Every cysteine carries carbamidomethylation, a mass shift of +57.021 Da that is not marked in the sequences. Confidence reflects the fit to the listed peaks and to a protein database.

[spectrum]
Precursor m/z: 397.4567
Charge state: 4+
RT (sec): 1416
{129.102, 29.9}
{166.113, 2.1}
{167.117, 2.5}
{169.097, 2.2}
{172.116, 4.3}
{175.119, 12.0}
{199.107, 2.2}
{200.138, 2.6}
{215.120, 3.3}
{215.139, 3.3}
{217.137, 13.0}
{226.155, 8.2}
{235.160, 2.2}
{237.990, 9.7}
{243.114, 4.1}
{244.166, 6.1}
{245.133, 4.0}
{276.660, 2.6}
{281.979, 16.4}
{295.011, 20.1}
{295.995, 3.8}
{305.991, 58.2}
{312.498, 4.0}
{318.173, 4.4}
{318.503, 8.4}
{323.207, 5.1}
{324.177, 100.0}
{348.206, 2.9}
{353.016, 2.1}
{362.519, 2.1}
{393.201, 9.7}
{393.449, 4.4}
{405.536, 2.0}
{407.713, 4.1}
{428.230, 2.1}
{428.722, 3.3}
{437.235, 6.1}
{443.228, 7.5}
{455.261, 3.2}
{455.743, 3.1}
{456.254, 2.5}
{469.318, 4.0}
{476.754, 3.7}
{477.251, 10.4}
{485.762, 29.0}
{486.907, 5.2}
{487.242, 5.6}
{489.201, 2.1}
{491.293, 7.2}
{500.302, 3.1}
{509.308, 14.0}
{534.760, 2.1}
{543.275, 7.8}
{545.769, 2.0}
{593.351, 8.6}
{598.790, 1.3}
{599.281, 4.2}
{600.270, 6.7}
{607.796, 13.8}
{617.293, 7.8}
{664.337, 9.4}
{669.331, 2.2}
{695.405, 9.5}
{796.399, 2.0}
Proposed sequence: KMLEDPQERERR [confident]
Modifications: none | Taxon: Homo sapiens
Labelled peaks: 166.113 (y2++), 175.119 (y1), 217.137 (internal ML-CO), 243.114 (b2-NH3), 245.133 (internal ML), 324.177 (y7+++), 362.519 (y8+++), 393.201 (precursor-NH3++++), 393.449 (precursor-NH3++++ isotope), 405.536 (y9+++), 428.230 (y6-H2O++), 428.722 (y6-NH3++), 437.235 (y6++), 443.228 (y10+++), 476.754 (y7-H2O++), 477.251 (y7-NH3++), 485.762 (y7++), 486.907 (y11+++), 487.242 (y11+++ isotope), 489.201 (internal MLED), 534.760 (y8-NH3++), 543.275 (y8++), 598.790 (y9-H2O++), 599.281 (b5-H2O), 600.270 (b5-NH3), 607.796 (y9++), 617.293 (b5), 664.337 (y10++), 796.399 (internal PQERER)

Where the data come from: In terms of species, the sample is from Homo sapiens. Proteins were digested with trypsin. Fragmentation method: HCD.